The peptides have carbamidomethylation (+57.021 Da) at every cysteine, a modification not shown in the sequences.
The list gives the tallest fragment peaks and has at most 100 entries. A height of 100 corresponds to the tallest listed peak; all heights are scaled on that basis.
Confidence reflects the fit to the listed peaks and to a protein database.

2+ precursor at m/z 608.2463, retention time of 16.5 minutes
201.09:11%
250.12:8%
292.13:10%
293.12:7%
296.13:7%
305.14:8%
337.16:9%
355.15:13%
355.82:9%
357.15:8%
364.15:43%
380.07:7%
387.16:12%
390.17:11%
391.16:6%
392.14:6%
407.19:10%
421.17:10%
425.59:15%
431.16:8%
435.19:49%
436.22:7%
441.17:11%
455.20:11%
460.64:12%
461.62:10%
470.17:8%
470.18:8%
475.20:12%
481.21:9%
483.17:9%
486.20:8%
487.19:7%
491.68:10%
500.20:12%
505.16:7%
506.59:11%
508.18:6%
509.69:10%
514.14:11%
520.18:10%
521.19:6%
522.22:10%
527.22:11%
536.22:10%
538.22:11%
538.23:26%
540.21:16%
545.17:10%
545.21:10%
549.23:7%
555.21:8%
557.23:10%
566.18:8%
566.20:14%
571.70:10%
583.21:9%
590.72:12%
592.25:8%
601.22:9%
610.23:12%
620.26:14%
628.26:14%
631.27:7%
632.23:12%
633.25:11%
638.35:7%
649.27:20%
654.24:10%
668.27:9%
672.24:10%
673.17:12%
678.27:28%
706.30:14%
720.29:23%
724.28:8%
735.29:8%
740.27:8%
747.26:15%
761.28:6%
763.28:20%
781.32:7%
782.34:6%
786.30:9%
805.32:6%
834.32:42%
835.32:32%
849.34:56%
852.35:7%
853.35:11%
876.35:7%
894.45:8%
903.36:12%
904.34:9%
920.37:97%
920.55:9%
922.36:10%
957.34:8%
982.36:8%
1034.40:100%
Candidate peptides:
* AEYAGGEGNANY (confidence 99%)
Monoisotopic mass: 1214.4840 Da
Mass error: -4.9 ppm
Share of listed intensity explained: 41%
Bonds covered: 10 of 11
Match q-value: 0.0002
Source protein: TonB-dependent receptor (CCNA_03248, A0A0H3CB68)
Location: 94-105
Protein's organism: Caulobacter vibrioides
Peptide ends: one end was not made by the enzyme
Order taken from the database: A1-E2
Assignments: 201.09 b2; 296.13 y2; 357.15 internal GNAN; 364.15 b3; 407.19 a4; 421.17 internal EYAG; 435.19 b4; 481.21 y4; 521.19 y5-NH3; 538.22 y5; 549.23 b6; 678.27 b7; 724.28 y7; 735.29 b8; 781.32 y8; 834.32 y9-H2O; 835.32 y9-NH3; 849.34 b9; 852.35 y9; 903.36 b10-NH3; 920.37 b10; 1034.40 b11

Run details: The specimen is from Caulobacter vibrioides NA1000. Experimental condition: strain: NA1000; medium: PYE. The protease here was trypsin. The peptides were measured on timsTOF Pro.